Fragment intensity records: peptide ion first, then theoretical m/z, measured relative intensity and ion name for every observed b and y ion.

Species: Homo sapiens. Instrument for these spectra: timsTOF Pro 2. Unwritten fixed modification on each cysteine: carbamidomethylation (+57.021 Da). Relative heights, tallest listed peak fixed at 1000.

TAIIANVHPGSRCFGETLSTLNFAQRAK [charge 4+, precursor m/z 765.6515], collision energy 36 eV
BEGIN PEAKS
286.1761 827 (b3)
287.1770 302 (y5++)
360.7112 500 (y6++)
399.2602 464 (b4)
417.7327 347 (y7++)
470.2973 363 (b5)
474.2747 411 (y8++)
502.3096 286 (y4)
568.3146 149 (y10++)
573.3467 1000 (y5)
584.3402 266 (b6)
683.4086 230 (b7)
720.4152 375 (y6)
768.4125 89 (y14++)
820.4676 314 (b8)
834.4581 484 (y7)
855.9227 286 (b16++)
906.4465 363 (b17++)
917.5203 238 (b9)
921.9620 677 (y16++)
947.5421 464 (y8)
1006.5046 492 (b19++)
1057.0284 327 (b20++)
1072.0393 242 (y19++)
1120.5657 593 (y20++)
1135.6218 153 (y10)
1170.5919 242 (b22++)
1189.0951 306 (y21++)
END PEAKS

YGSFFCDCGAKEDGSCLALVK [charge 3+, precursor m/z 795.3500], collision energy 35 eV
BEGIN PEAKS
221.0921 698 (b2)
308.1241 495 (b3)
359.2653 416 (y3)
455.1925 307 (b4)
481.7524 574 (y9++)
543.3865 535 (y5)
546.2737 456 (y10++)
602.2609 332 (b5)
610.3212 648 (y11++)
703.4171 436 (y6)
754.3658 441 (y14++)
790.4492 257 (y7)
811.8793 584 (y15++)
841.3165 49 (b15++)
847.4706 277 (y8)
891.8946 896 (y16++)
921.3318 366 (b16++)
962.4976 223 (y9)
965.4288 1000 (y17++)
1038.9630 564 (y18++)
1082.4790 708 (y19++)
1091.5402 401 (y10)
1094.3706 45 (b9)
1110.9897 743 (y20++)
1165.4077 342 (b10)
1219.6351 352 (y11)
END PEAKS

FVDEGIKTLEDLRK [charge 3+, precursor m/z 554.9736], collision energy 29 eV
BEGIN PEAKS
362.1711 395 (b3)
416.2980 365 (y3)
491.2137 257 (b4)
501.8008 294 (y8++)
531.3250 449 (y4)
548.2351 362 (b5)
558.3428 351 (y9++)
586.8535 243 (y10++)
651.3748 446 (y11++)
660.3675 182 (y5)
708.8883 1000 (y12++)
758.4225 388 (y13++)
758.9039 328 (b13++)
773.4516 321 (y6)
789.4141 267 (b7)
874.4993 392 (y7)
1002.5942 186 (y8)
1003.5459 68 (b9)
1132.5885 145 (b10)
END PEAKS

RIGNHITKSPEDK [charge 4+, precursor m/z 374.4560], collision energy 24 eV
BEGIN PEAKS
262.1397 674 (y2)
289.6615 738 (b5++)
391.1823 184 (y3)
441.2568 1000 (b4)
488.2351 262 (y4)
578.3157 390 (b5)
703.3621 503 (y6)
792.4475 291 (b7)
END PEAKS

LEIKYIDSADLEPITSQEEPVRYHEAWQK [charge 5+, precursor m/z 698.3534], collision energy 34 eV
BEGIN PEAKS
243.1339 486 (b2)
356.2180 214 (b3)
399.6983 518 (y6++)
461.2507 319 (y3)
481.7633 424 (b8++)
484.3130 94 (b4)
532.2878 257 (y4)
559.2805 290 (y8++)
574.7953 413 (b10++)
608.8147 540 (y9++)
631.3373 33 (b11++)
647.3763 254 (b5)
657.3411 750 (y10++)
661.3304 235 (y5)
695.8586 380 (b12++)
721.8624 515 (y11++)
744.3850 330 (b13++)
760.4603 283 (b6)
786.3837 435 (y12++)
798.3893 91 (y6)
850.4130 435 (y13++)
893.9290 377 (y14++)
944.4528 1000 (y15++)
962.5193 391 (b8)
1000.9949 333 (y16++)
1033.5564 323 (b9)
1049.5212 659 (y17++)
1136.5652 304 (b20++)
1148.5834 308 (b10)
1228.0980 243 (y20++)
1261.6675 239 (b11)
END PEAKS

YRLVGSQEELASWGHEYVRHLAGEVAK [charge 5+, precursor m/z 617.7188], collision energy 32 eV
BEGIN PEAKS
338.6925 365 (b6++)
433.2558 503 (b3)
467.2431 493 (b8++)
503.2824 453 (y5)
531.7643 427 (b9++)
532.3242 449 (b4)
574.3195 376 (y6)
589.3456 843 (b5)
621.8513 354 (y11++)
667.3409 551 (b12++)
676.3777 857 (b6)
686.3726 307 (y12++)
687.4036 292 (y7)
754.9020 420 (y13++)
760.3806 142 (b13++)
783.4128 423 (y14++)
804.4363 1000 (b7)
824.4625 303 (y8)
857.4208 157 (b15++)
876.4525 259 (y15++)
919.9684 405 (y16++)
933.4789 383 (b8)
955.4870 434 (y17++)
980.5636 266 (y9)
1012.0291 266 (y18++)
1062.5215 303 (b9)
1076.5503 372 (y19++)
1246.6426 204 (b11)
END PEAKS

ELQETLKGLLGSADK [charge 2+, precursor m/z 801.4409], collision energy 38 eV
BEGIN PEAKS
262.1397 218 (y2)
371.1925 351 (b3)
477.2303 846 (y5)
500.2351 458 (b4)
590.3144 468 (y6)
601.2828 324 (b5)
703.3985 633 (y7)
714.3668 335 (b6)
760.4199 1000 (y8)
842.4618 415 (b7)
888.5149 404 (y9)
899.4833 431 (b8)
1001.5990 484 (y10)
1102.6466 484 (y11)
1125.6514 330 (b10)
1182.6729 495 (b11)
1231.6892 537 (y12)
1359.7478 298 (y13)
1455.7689 292 (b14)
END PEAKS